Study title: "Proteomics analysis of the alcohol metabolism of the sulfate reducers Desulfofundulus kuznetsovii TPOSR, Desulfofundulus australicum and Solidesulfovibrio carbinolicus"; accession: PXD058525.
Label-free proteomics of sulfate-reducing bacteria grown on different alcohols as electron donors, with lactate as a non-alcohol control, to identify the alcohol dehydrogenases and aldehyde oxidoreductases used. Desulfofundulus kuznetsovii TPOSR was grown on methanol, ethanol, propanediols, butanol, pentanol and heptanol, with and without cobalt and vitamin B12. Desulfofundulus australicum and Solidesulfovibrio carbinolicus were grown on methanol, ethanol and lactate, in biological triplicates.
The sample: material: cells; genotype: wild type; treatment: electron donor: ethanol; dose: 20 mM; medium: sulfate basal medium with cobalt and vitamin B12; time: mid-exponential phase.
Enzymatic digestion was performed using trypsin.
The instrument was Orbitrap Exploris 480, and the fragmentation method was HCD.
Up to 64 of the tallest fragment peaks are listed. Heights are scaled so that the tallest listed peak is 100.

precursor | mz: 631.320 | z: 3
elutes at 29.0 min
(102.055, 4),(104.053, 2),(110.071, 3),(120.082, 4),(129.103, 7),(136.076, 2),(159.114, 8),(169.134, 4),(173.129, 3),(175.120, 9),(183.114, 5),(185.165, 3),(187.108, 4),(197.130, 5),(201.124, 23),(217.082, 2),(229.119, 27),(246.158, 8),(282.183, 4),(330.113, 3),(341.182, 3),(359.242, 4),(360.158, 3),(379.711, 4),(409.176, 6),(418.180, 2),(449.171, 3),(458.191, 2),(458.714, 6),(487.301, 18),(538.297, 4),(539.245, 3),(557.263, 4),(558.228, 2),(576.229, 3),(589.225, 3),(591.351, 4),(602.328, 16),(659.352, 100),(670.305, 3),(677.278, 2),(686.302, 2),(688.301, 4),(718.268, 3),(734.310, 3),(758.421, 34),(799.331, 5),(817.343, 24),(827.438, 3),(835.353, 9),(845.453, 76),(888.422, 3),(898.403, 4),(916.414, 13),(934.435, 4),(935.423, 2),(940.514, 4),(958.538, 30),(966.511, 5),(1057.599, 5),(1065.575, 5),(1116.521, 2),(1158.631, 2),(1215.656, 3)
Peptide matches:
1) VEMSETGTVLSVGDQIAR: fairly high
Modifications: none
Monoisotopic mass: 1890.9357 Da
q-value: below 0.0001
Order taken from the database: V1-E2, S4-E5
Fragment ions:
(102.055, 4) imm E,(104.053, 2) imm M,(110.071, 3) ?,(120.082, 4) ?,(129.103, 7) ?,(136.076, 2) ?,(159.114, 8) int(SV-28),(169.134, 4) ?,(173.129, 3) ?,(175.120, 9) y1,(183.114, 5) ?,(185.165, 3) ?,(187.108, 4) int(SV),(197.130, 5) ?,(201.124, 23) a2,(217.082, 2) int(SE),(229.119, 27) b2,(246.158, 8) y2,(282.183, 4) ?,(330.113, 3) ?,(341.182, 3) ?,(359.242, 4) y3,(360.158, 3) b3,(379.711, 4) y7^2,(409.176, 6) ?,(418.180, 2) ?,(449.171, 3) int(MSET),(458.191, 2) ?,(458.714, 6) ?,(487.301, 18) y4,(538.297, 4) ?,(539.245, 3) ?,(557.263, 4) ?,(558.228, 2) b5-18,(576.229, 3) b5,(589.225, 3) ?,(591.351, 4) ?,(602.328, 16) y5,(659.352, 100) y6,(670.305, 3) ?,(677.278, 2) b6,(686.302, 2) ?,(688.301, 4) ?,(718.268, 3) ?,(734.310, 3) b7,(758.421, 34) y7,(799.331, 5) ?,(817.343, 24) b8-18,(827.438, 3) y8-18,(835.353, 9) b8,(845.453, 76) y8,(888.422, 3) y17-17^2,(898.403, 4) ?,(916.414, 13) b9-18,(934.435, 4) b9,(935.423, 2) ?,(940.514, 4) y9-18,(958.538, 30) y9,(966.511, 5) ?,(1057.599, 5) y10,(1065.575, 5) ?,(1116.521, 2) b11-18,(1158.631, 2) ?,(1215.656, 3) y12